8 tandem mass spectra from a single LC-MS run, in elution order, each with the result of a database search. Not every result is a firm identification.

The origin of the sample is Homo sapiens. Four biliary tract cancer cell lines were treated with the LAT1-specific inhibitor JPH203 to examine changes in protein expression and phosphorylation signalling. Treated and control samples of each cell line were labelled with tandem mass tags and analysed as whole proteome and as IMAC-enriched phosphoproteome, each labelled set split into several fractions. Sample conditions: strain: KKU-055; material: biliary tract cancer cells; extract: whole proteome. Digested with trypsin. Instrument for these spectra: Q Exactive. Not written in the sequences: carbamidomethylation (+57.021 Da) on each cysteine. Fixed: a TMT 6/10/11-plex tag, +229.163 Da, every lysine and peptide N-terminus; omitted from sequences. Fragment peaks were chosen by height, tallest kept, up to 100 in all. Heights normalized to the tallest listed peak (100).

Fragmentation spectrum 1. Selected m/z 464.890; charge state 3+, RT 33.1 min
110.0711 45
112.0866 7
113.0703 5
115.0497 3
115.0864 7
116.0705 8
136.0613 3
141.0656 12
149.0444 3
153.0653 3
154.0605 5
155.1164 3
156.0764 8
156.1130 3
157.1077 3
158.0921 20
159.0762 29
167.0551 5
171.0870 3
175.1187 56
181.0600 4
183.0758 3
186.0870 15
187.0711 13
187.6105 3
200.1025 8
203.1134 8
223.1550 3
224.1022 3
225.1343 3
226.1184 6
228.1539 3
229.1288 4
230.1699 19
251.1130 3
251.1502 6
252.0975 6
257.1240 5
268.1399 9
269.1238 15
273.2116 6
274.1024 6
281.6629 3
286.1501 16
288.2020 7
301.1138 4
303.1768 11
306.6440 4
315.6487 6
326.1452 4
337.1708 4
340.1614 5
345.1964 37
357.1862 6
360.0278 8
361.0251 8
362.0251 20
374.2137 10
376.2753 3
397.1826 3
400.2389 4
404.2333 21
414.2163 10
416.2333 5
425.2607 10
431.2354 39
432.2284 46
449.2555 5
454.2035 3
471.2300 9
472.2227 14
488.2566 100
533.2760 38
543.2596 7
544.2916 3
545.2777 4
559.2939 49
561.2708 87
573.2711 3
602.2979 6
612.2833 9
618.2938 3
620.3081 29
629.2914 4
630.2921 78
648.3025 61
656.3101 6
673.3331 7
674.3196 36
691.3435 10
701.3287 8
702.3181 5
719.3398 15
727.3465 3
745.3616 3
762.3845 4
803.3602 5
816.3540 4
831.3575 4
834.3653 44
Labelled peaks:
* 175.1187 = y1 +R
* 303.1768 = y2 +Q
* 374.2137 = y3 +A
* 187.6105 = y3^2
* 431.2354 = y4 +G
* 488.2566 = y5 +G
* 559.2939 = y6 +A
* 674.3196 = y7 +D
* 745.3616 = y8 +A
* 345.1964 = b1 +D
* 432.2284 = b2 +S
* 561.2708 = b3 +E
* 648.3025 = b4 +S
* 719.3398 = b5 +A
* 834.3653 = b6 +D
* 157.1077 = y1-18
* 158.0921 = y1-17
* 286.1501 = y2-17
* 357.1862 = y3-17
* 471.2300 = y5-17
* 656.3101 = y7-18
* 727.3465 = y8-18
* 414.2163 = b2-18
* 543.2596 = b3-18
* 630.2921 = b4-18
* 701.3287 = b5-18
* 816.3540 = b6-18
* 404.2333 = a2
* 533.2760 = a3
* 620.3081 = a4
* 691.3435 = a5
* 115.0497 = GG internal
* 141.0656 = SA-18 internal
* 159.0762 = SA internal
* 186.0870 = AGG internal
* 187.0711 = AD internal
* 200.1025 = AQ internal
* 257.1240 = GAQ internal
* 274.1024 = SAD internal
* 301.1138 = DAGG internal
* 112.0866 = Imm-R-17
* 230.1699 = intact tag
Proposed sequence: DSESADAGGAQR, probability 0.99
Mods: only the fixed ones
Elemental formula: C51[13C]4H90N17[15N]O24
Bonds covered: 11 of 11
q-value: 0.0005
Residues whose order the peaks leave open: none

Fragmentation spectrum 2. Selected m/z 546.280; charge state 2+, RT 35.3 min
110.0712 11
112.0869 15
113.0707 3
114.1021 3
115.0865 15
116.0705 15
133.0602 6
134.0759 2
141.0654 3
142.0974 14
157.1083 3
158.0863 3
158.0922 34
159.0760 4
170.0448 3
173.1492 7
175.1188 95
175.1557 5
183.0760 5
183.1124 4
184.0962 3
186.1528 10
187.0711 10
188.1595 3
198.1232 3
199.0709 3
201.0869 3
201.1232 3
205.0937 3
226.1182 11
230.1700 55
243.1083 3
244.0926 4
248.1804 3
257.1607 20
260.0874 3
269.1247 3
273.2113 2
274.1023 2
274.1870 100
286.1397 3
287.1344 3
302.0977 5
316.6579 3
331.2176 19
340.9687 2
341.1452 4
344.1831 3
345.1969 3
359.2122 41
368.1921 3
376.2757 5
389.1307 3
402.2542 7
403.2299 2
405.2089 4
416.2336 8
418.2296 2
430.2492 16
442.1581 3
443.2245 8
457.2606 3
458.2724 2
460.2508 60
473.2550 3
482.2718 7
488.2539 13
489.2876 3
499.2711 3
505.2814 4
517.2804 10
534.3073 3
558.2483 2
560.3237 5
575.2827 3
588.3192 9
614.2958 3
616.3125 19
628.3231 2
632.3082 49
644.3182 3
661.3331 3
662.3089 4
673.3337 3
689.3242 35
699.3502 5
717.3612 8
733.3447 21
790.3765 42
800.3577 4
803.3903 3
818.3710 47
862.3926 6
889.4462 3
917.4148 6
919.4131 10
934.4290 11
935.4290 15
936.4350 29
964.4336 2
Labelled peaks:
* 175.1188 = y1 +R
* 274.1870 = y2 +V
* 403.2299 = y3 +E
* 460.2508 = y4 +G
* 575.2827 = y5 +D
* 662.3089 = y6 +S
* 733.3447 = y7 +A
* 359.2122 = b1 +E
* 430.2492 = b2 +A
* 517.2804 = b3 +S
* 632.3082 = b4 +D
* 689.3242 = b5 +G
* 818.3710 = b6 +E
* 157.1083 = y1-18
* 158.0922 = y1-17
* 257.1607 = y2-17
* 443.2245 = y4-17
* 558.2483 = y5-17
* 499.2711 = b3-18
* 614.2958 = b4-18
* 800.3577 = b6-18
* 331.2176 = a1
* 402.2542 = a2
* 489.2876 = a3
* 661.3331 = a5
* 790.3765 = a6
* 141.0654 = AS-18 internal
* 159.0760 = AS internal
* 187.0711 = GE internal
* 260.0874 = SDG internal
* 274.1023 = ASD internal
* 286.1397 = GEV internal
* 302.0977 = DGE internal
* 389.1307 = SDGE internal
* 112.0869 = Imm-R-17
* 230.1700 = intact tag
Proposed sequence: EASDGEVR, probability 0.99
Mods: only the fixed ones
Elemental formula: C41[13C]4H75N12[15N]O18
Bonds covered: 7 of 7
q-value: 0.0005
Residues whose order the peaks leave open: none

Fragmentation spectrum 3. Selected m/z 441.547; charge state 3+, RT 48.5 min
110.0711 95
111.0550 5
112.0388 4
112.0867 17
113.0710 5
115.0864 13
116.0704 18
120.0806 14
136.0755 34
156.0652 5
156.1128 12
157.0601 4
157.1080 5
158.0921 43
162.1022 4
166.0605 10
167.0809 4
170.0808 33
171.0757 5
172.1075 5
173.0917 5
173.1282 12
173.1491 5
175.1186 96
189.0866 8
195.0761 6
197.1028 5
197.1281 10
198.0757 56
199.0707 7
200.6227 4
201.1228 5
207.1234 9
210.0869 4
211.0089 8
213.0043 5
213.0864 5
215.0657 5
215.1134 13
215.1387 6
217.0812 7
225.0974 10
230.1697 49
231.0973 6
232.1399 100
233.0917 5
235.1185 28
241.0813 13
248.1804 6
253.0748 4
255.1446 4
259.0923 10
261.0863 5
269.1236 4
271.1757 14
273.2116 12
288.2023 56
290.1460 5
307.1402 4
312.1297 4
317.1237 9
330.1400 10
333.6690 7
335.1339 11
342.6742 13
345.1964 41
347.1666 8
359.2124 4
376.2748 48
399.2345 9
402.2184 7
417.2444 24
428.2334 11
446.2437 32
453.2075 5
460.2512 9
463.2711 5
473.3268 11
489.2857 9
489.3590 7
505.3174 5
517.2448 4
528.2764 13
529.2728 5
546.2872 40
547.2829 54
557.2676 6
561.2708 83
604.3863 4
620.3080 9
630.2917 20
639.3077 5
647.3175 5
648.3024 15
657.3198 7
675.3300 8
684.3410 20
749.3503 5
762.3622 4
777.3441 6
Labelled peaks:
* 175.1186 = y1 +R
* 288.2023 = y2 +I
* 417.2444 = y3 +E
* 546.2872 = y4 +E
* 675.3300 = y5 +E
* 762.3622 = y6 +S
* 345.1964 = b1 +D
* 446.2437 = b2 +T
* 561.2708 = b3 +D
* 648.3024 = b4 +S
* 777.3441 = b5 +E
* 157.1080 = y1-18
* 158.0921 = y1-17
* 271.1757 = y2-17
* 399.2345 = y3-18
* 528.2764 = y4-18
* 657.3198 = y5-18
* 428.2334 = b2-18
* 630.2917 = b4-18
* 620.3080 = a4
* 749.3503 = a5
* 112.0867 = Imm-R-17
* 230.1697 = intact tag
Proposed sequence: DTDSEEEIR, probability 0.99
Mods: only the fixed ones
Elemental formula: C50[13C]4H88N13[15N]O24
Bonds covered: 8 of 8
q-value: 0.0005
Residues whose order the peaks leave open: none

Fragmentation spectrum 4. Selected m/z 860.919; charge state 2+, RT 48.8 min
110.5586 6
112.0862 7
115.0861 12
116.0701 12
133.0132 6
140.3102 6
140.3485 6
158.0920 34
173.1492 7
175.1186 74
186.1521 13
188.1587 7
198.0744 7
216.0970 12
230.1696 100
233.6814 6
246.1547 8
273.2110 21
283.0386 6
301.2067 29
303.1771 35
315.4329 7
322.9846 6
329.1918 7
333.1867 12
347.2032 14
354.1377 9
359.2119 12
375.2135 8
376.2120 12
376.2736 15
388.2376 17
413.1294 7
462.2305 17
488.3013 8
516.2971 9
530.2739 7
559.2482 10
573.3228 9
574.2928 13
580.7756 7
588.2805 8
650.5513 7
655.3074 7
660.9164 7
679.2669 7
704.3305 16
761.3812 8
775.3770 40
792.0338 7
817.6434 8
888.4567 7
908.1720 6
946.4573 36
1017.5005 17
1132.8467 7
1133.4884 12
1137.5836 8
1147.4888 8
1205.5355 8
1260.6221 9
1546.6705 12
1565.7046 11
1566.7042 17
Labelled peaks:
* 175.1186 = y1 +R
* 333.1867 = y3 +AS
* 462.2305 = y4 +E
* 704.3305 = y6 +QN
* 946.4573 = y8 +LE
* 1205.5355 = y11 +GSD
* 301.2067 = b1 +A
* 388.2376 = b2 +S
* 516.2971 = b3 +Q
* 573.3228 = b4 +G
* 775.3770 = b6 +SD
* 888.4567 = b7 +L
* 1017.5005 = b8 +E
* 158.0920 = y1-17
* 559.2482 = y5-17
* 273.2110 = a1
* 488.3013 = a3
* 216.0970 = SQ internal
* 112.0862 = Imm-R-17
* 230.1696 = intact tag
Proposed sequence: ASQGSDLEQNEASR, probability 0.99
Mods: only the fixed ones
Elemental formula: C65[13C]4H114N21[15N]O29
Bonds covered: 10 of 13
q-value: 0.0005
Residues whose order the peaks leave open: S5-D6, Q9-N10, A12-S13

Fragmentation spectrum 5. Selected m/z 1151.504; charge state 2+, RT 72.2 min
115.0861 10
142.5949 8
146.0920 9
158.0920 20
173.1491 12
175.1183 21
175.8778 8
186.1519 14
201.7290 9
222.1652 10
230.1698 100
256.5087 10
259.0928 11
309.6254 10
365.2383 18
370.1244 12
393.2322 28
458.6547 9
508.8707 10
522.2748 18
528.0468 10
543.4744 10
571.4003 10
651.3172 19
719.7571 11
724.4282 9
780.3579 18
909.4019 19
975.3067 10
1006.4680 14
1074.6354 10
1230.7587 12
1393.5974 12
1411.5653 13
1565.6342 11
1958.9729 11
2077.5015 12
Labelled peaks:
* 175.1183 = y1 +R
* 1006.4680 = y9
* 1393.5974 = y12 +EEE
* 393.2322 = b1 +Y
* 522.2748 = b2 +E
* 651.3172 = b3 +E
* 780.3579 = b4 +E
* 909.4019 = b5 +E
* 158.0920 = y1-17
* 365.2383 = a1
* 230.1698 = intact tag
Proposed sequence: YEEEEEEEGGLSTQQCR, probability 0.90
Mods: only the fixed ones
Elemental formula: C90[13C]4H145N24[15N]O40S
Bonds covered: 7 of 16
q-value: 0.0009
Residues whose order the peaks leave open: G9-C16

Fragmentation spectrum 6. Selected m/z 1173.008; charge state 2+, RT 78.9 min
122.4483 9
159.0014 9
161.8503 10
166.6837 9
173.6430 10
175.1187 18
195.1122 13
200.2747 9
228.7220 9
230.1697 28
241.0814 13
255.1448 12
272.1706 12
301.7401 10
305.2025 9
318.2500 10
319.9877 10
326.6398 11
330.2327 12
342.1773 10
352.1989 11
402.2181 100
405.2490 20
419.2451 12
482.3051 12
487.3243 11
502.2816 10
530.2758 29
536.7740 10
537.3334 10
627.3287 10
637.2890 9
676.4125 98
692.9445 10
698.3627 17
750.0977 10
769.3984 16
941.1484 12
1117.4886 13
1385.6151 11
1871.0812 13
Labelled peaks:
* 175.1187 = y1 +R
* 272.1706 = y2 +P
* 482.3051 = y4 +PL
* 676.4125 = y6 +PP
* 402.2181 = b2 +GD
* 530.2758 = b3 +Q
* 627.3287 = b4 +P
* 698.3627 = b5 +A
* 769.3984 = b6 +A
* 255.1448 = y2-17
* 502.2816 = a3
* 195.1122 = PP internal
* 405.2490 = PPPL internal
* 230.1697 = intact tag
Proposed sequence: GDQPAAS(ph)GDSDDDEPPPLPR, probability 0.45; GDQPAASGDS(ph)DDDEPPPLPR, probability 0.45
The site of the modification is ambiguous.

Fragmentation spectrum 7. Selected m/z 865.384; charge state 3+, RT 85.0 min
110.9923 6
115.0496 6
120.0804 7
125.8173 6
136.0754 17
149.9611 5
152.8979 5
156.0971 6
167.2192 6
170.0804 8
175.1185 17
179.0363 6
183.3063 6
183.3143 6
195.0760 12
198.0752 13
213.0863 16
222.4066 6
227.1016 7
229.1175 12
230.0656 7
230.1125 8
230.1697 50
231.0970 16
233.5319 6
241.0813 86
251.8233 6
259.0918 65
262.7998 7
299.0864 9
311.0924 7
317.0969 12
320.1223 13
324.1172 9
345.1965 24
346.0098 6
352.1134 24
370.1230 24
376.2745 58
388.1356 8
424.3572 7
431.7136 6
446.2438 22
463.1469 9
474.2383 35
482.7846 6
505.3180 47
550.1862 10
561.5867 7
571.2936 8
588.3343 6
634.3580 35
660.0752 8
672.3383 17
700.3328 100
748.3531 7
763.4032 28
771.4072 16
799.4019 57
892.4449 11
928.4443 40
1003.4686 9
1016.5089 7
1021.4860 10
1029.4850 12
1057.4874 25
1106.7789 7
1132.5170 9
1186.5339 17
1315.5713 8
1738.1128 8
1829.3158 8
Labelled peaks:
* 376.2745 = y1 +K
* 505.3180 = y2 +E
* 634.3580 = y3 +E
* 763.4032 = y4 +E
* 892.4449 = y5 +E
* 1021.4860 = y6 +E
* 345.1965 = b1 +D
* 474.2383 = b2 +E
* 571.2936 = b3 +P
* 700.3328 = b4 +E
* 799.4019 = b5 +V
* 928.4443 = b6 +E
* 1057.4874 = b7 +E
* 1186.5339 = b8 +E
* 1315.5713 = b9 +E
* 1003.4686 = y6-18
* 1132.5170 = y7-18
* 446.2438 = a2
* 672.3383 = a4
* 771.4072 = a5
* 1029.4850 = a7
* 227.1016 = EP internal
* 229.1175 = EV internal
* 231.0970 = EE-28 internal
* 241.0813 = EE-18 internal
* 259.0918 = EE internal
* 370.1230 = EEE-18 internal
* 388.1356 = EEE internal
* 230.1697 = intact tag
Proposed sequence: DEPEVEEEEEEEEEEEK, probability 0.99
Mods: only the fixed ones
Elemental formula: C101[13C]8H166N20[15N]2O50
Bonds covered: 15 of 16
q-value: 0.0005
Residues whose order the peaks leave open: none

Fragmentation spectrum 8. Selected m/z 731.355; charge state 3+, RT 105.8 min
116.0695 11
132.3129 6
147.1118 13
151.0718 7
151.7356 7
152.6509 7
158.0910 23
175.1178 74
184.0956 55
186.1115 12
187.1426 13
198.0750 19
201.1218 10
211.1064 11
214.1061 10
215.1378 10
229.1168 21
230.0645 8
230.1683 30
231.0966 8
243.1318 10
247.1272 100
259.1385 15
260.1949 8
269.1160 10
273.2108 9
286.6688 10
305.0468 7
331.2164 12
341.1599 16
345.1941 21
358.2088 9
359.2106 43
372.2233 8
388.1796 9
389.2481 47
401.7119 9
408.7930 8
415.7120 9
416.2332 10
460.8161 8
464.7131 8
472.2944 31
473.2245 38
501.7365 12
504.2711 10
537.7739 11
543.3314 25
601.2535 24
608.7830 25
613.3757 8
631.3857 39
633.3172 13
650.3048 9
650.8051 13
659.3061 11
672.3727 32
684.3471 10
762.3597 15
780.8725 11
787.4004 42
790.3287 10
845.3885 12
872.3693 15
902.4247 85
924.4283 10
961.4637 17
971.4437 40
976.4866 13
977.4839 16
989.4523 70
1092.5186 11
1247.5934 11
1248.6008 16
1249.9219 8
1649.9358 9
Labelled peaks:
* 175.1178 = y1 +R
* 389.2481 = y3 +LT
* 504.2711 = y4 +D
* 633.3172 = y5 +E
* 762.3597 = y6 +E
* 976.4866 = y8 +TI
* 1247.5934 = y11 +GVD
* 924.4283 = y16^2
* 345.1941 = b1 +D
* 416.2332 = b2 +A
* 286.6688 = b3^2 +R
* 415.7120 = b5^2 +EE
* 473.2245 = b6^2 +D
* 501.7365 = b7^2 +G
* 608.7830 = b9^2 +VD
* 659.3061 = b10^2 +T
* 158.0910 = y1-17
* 259.1385 = y2-17
* 372.2233 = y3-17
* 684.3471 = b4-17
* 464.7131 = b6-17^2
* 650.3048 = b10-18^2
* 230.1683 = intact tag
* 650.8051 = b10-18^2 isotope
* 1248.6008 = y11 isotope
Proposed sequence: DAREEDGVDTIEEDLTR, probability 0.99
Mods: only the fixed ones
Elemental formula: C86[13C]4H147N24[15N]O38
Bonds covered: 13 of 16
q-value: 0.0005
Residues whose order the peaks leave open: V8-D9, L15-T16